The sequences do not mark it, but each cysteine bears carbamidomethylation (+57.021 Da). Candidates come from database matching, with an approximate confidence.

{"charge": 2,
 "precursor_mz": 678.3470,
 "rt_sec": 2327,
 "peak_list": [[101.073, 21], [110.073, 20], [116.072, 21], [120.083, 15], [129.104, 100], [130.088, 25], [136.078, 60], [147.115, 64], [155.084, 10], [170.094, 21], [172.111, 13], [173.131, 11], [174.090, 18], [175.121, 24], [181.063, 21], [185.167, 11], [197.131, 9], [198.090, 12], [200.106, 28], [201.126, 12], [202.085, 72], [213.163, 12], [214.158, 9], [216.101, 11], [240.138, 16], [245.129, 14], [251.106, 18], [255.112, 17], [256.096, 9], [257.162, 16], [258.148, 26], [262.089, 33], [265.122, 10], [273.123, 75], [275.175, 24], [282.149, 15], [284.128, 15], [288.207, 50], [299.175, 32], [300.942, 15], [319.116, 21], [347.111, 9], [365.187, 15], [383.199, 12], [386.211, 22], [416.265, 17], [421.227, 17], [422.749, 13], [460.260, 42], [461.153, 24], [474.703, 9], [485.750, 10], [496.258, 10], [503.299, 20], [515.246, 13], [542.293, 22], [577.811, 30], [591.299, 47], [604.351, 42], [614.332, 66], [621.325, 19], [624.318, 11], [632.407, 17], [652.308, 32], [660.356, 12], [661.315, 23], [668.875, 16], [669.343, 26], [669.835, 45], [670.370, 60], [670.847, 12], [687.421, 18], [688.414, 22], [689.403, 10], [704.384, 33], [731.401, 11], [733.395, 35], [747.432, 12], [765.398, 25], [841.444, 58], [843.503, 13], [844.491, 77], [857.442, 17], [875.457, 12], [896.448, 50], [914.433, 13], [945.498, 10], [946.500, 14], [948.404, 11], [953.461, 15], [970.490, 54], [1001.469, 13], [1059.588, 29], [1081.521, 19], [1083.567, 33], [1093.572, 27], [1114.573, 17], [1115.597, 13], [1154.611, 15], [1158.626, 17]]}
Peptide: NSALEHIMGQQK, probability 99%
Modifications: none; Elemental formula: C56H94N18O19S; Error: +9.7 ppm; Matched intensity: 47%; Peptide ends: one end was not made by the enzyme
Ions assigned:
- y1, 147.115
- y2, 275.175
- y4, 460.260
- y5, 591.299
- y6, 704.384
- y7, 841.444
- y7(2+), 421.227
- y8, 970.490
- y8(2+), 485.750
- y9, 1083.567
- y9(2+), 542.293
- y10, 1154.611
- y10(2+), 577.811
- y11(2+), 621.325
- b2, 202.085
- b3, 273.123
- b4, 386.211
- b5, 515.246
- b6, 652.308
- b7, 765.398
- b7(2+), 383.199
- b8, 896.448
- b9, 953.461
- b10, 1081.521
- y1-H2O, 129.104
- y1-NH3, 130.088
- y2-H2O, 257.162
- y2-NH3, 258.148
- b3-H2O, 255.112
- b3-NH3, 256.096
- a2, 174.090
- a3, 245.129
- a6, 624.318
- p-H2O(2+), 669.343
- p-NH3(2+), 669.835
- immonium Q, 101.073
- immonium H, 110.073

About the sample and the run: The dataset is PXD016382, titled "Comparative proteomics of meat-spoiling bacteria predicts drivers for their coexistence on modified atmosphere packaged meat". Experimental condition: material: bacterial cells; medium: meat simulation medium; time: exponential growth phase. The proteins underwent trypsin digestion. Instrument: Q Exactive HF-X; fragmentation: HCD.